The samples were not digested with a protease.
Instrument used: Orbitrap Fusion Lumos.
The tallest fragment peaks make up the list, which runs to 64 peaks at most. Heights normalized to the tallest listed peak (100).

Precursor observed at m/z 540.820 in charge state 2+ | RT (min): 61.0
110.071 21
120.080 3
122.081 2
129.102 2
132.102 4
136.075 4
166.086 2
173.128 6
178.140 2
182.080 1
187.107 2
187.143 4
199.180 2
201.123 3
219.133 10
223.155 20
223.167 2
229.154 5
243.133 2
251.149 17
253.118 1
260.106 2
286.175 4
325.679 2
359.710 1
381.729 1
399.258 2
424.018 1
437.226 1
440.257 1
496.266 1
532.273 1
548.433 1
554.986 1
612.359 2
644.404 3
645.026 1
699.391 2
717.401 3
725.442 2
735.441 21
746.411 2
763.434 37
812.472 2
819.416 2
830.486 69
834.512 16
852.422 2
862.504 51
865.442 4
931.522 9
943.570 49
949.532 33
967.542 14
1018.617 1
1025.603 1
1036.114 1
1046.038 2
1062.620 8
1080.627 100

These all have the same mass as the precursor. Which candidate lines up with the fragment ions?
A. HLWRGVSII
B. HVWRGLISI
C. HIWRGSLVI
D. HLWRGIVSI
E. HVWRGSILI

D (HLWRGIVSI). b and y ions that find a matching peak: 8 for A, 5 for B, 8 for C, 11 for D and 3 for E.

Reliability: 0.99
Ion assignments:
  132.102 y1
  219.133 y2
  644.404 y6
  830.486 y7
  943.570 y8
  251.149 b2
  437.226 b3
  325.679 b5++
  763.434 b6
  862.504 b7
  949.532 b8
  201.123 y2-H2O
  812.472 y7-H2O
  746.411 b6-NH3
  931.522 b8-H2O
  223.155 a2
  735.441 a6
  834.512 a7
  1080.627 parent
  187.107 int(VS)
  110.071 imm H